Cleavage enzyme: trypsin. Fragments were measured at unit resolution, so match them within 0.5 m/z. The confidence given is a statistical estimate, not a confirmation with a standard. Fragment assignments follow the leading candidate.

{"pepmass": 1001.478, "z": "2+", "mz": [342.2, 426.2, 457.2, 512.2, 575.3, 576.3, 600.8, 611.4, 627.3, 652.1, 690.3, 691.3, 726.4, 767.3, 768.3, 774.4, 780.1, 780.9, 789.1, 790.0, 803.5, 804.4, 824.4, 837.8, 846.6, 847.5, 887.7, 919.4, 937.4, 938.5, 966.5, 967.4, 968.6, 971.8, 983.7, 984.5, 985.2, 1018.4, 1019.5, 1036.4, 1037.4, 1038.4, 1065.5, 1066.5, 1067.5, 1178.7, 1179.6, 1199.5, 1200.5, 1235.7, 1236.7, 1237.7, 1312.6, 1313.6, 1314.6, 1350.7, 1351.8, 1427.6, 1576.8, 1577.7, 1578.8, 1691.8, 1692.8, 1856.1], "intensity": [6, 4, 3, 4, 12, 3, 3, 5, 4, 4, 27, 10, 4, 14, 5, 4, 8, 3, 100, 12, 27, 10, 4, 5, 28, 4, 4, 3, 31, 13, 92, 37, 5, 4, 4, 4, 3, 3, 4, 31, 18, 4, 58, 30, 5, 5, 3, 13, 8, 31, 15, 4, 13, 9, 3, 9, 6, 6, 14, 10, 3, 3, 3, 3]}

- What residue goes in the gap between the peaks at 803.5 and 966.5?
  With a residue mass of 163.1, tyrosine (Y) matches the gap of 163.0.

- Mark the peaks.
  - 789.1: y14²⁺
- 966.5: y8
- 1065.5: y9
- 967.4: y8 M+1
- 1235.7: y11
- 1036.4: b9
- 937.4: b8
- 1066.5: y9 M+1
- 846.6: y15²⁺
- 690.3: y6
- 803.5: y7
- 1037.4: b9 M+1
- 1236.7: y11 M+1
- 767.3: b6
- 1576.8: y14
- 1312.6: b11
- 938.5: b8 M+1
- 1199.5: b10
- 575.3: y5
- 1577.7: y14 M+1
- 691.3: y6 M+1
- 804.4: y7 M+1
- 1350.7: y12
- 1313.6: b11 M+1
- 780.1: y14-H2O²⁺
- 1200.5: b10 M+1
- 1427.6: b12
- 1351.8: y12 M+1
- 768.3: b6 M+1
- 1178.7: y10
- 426.2: b3
- 824.4: b7
- 919.4: b8-H2O
- 1691.8: y15
- 1692.8: y15 M+1
- 1179.6: y10 M+1
- 576.3: y5 M+1
- 1018.4: b9-H2O

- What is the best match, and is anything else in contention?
  - FYDPEDGIVYLDSNNIK (very strong)

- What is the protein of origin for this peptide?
  Multidrug resistance protein 1 (A0A8W8MIK6), residues 1176 to 1192 (not unique: other genes encoding it, 2).